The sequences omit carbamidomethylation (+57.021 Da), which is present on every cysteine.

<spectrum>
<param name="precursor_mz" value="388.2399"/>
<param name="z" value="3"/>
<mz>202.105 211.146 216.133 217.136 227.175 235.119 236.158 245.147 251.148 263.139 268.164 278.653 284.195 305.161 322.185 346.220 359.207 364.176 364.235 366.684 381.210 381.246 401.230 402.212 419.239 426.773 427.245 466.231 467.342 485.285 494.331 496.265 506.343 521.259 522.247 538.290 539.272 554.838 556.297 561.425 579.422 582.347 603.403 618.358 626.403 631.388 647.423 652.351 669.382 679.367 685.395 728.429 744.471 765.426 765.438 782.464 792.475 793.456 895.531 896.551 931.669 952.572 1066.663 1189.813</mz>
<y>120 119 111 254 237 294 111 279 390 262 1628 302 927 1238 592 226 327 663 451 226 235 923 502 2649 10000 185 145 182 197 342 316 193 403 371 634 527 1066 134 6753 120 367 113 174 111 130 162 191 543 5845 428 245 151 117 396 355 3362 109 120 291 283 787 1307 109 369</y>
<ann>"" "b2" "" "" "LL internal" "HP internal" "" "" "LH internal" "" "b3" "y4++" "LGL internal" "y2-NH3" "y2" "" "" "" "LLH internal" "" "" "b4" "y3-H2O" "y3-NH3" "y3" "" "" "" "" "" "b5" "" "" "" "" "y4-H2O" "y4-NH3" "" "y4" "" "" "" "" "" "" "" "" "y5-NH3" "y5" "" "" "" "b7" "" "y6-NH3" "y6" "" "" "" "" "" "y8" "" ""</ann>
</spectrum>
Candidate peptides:
1. PLGLLLHPFR [99%]
Elemental formula: C57H91N15O11; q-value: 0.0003; Protein's organism: Mus musculus; Peptide ends: one end was not made by the enzyme; Residues the ladder does not order: P1-L2, F9-R10

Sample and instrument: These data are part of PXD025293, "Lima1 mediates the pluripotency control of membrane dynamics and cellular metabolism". In terms of species, the sample is from Mus musculus. Sample details: treatment: proximity-dependent biotinylation of Lima1 interactors; extract: anti-biotin antibody enrichment of biotinylated peptides. Protease: trypsin. Instrument used: timsTOF Pro. Processing: isotope clusters collapsed and converted to charge 1; other peaks left as measured.